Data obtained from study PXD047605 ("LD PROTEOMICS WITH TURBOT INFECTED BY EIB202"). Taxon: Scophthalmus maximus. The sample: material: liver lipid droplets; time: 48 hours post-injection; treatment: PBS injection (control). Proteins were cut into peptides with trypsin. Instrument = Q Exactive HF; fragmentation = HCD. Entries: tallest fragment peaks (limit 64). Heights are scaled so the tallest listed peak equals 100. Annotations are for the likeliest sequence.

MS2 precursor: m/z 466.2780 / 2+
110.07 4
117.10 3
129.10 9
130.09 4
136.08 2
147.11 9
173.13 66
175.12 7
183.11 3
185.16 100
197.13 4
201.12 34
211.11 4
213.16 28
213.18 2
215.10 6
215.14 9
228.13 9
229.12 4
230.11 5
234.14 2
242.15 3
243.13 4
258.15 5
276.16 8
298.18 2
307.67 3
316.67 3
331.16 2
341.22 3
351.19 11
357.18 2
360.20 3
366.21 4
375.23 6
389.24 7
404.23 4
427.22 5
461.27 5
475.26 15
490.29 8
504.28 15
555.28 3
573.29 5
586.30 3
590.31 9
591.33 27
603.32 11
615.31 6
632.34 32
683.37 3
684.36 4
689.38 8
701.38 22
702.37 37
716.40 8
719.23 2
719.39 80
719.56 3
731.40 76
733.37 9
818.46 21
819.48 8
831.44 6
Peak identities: 147.11 y1; 276.16 y2; 389.24 y3; 490.29 y4; 591.33 y5; 719.39 y6; 360.20 y6^2+; 818.46 y7; 213.16 b2; 341.22 b3; 129.10 y1-H2O; 130.09 y1-NH3; 258.15 y2-H2O; 701.38 y6-H2O; 702.37 y6-NH3; 351.19 y6-H2O^2+; 185.16 a2; 197.13 int TL-H2O; 215.14 int TL; 228.13 int VQ; 230.11 int QT; 243.13 int LE; 331.16 int QTT
Interpretation: LVQTTLEK [0.99]
Formula: C41H74N10O14; Calculated monoisotopic mass: 930.5386 Da; Mass error: +3.1 ppm; Share of listed intensity explained: 51%; Observed mass: 930.541 Da